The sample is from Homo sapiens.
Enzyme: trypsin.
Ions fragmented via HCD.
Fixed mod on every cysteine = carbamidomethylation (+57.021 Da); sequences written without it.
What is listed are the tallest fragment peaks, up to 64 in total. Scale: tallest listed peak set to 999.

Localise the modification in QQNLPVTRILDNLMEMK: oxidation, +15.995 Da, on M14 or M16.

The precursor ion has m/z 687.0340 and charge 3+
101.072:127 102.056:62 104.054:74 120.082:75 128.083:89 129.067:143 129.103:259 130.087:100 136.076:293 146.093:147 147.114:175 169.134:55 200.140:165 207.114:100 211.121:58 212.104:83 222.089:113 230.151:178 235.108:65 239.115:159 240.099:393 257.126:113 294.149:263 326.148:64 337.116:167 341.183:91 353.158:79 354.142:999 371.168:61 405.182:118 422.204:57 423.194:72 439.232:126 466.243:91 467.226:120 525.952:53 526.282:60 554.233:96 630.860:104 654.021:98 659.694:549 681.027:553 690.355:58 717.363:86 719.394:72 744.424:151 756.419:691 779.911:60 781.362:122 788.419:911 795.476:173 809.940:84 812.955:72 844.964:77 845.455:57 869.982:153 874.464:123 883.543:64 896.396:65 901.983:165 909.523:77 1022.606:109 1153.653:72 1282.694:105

M16 fits y2 at 294.149 and y3 at 423.194; the alternative, M14, fails to. Assigned site M16: QQNLPVTRILDNLMEM[+15.9949]K.

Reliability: 99%
Fragment assignments:
| m/z | ion |
|---|---|
| 101.072 | a1 |
| 102.056 | imm(E) |
| 104.054 | imm(M) |
| 129.103 | y1-H2O |
| 130.087 | y1-NH3 |
| 147.114 | y1 |
| 230.151 | y2-CH4SO |
| 239.115 | b2-H2O |
| 240.099 | b2-NH3 |
| 257.126 | b2 |
| 294.149 | y2 |
| 353.158 | b3-H2O |
| 354.142 | b3-NH3 |
| 371.168 | b3 |
| 405.182 | y3-H2O |
| 423.194 | y3 |
| 466.243 | b4-H2O |
| 467.226 | b4-NH3 |
| 554.233 | y4 |
| 630.860 | b11-H2O++ |
| 681.027 | prec-H2O+++ |
| 690.355 | y11++ |
| 717.363 | y6-CH4SO |
| 744.424 | b13-H2O++ |
| 756.419 | y13-CH4SO++ |
| 779.911 | y13-NH3++ |
| 781.362 | y6 |
| 788.419 | y13++ |
| 809.940 | b14-H2O++ |
| 844.964 | y14++ |
| 869.982 | y15-CH4SO++ |
| 874.464 | b15-H2O++ |
| 896.396 | y7 |
| 901.983 | y15++ |